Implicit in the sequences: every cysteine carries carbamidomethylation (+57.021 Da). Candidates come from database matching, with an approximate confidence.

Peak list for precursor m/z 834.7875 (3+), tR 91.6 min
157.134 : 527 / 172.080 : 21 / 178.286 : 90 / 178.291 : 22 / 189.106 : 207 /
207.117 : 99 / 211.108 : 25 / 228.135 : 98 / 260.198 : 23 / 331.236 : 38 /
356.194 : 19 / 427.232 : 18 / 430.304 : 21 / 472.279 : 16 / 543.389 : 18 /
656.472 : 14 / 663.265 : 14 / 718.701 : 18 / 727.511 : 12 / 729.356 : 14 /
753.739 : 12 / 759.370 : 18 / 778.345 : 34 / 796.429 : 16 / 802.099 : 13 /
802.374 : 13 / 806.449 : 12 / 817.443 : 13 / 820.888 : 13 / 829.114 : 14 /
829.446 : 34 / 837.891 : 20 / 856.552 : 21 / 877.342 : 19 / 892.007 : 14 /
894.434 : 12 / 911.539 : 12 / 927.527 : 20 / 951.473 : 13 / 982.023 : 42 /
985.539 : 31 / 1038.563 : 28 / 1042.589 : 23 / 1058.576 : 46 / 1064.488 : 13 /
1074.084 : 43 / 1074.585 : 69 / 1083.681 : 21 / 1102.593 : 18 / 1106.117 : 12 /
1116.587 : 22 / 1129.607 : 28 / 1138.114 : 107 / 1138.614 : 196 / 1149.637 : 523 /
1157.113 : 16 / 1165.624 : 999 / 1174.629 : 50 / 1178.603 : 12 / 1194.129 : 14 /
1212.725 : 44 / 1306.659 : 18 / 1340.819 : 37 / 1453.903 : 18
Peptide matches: {"VQQAIDTITLLQM[+15.9949]E[+14.0157]IEELKEK": "very weak, 10%", "VQQAIDTITLLQM[+15.9949]EIE[+14.0157]ELKEK": "very weak, 10%", "VQQAIDTITLLQM[+15.9949]EIEE[+14.0157]LKEK": "very weak, 10%", "VQQAIDTITLLQM[+15.9949]EIEELKE[+14.0157]K": "very weak, 10%", "other": "weak, 60%"}
Annotated peaks (top candidate): y19^2 isotope at 1138.614, y19^2 at 1138.114, b2 at 228.135, y18^2 isotope at 1074.585, y18^2 at 1074.084, y16^2 at 982.023, precursor-NH3^3 isotope at 829.446, y17^2 at 1038.563, y19-NH3^2 at 1129.607, b2-NH3 at 211.108, b3 at 356.194, b4 at 427.232, y10 at 1306.659, precursor-NH3^3 at 829.114, y13^2 at 817.443, y19-CH4SO^2 at 1106.117, y9 at 1178.603

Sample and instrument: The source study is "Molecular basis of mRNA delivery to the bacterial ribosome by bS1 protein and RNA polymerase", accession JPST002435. organism=Escherichia coli. enzyme=trypsin. How were the spectra acquired? On Orbitrap Fusion Lumos, using HCD.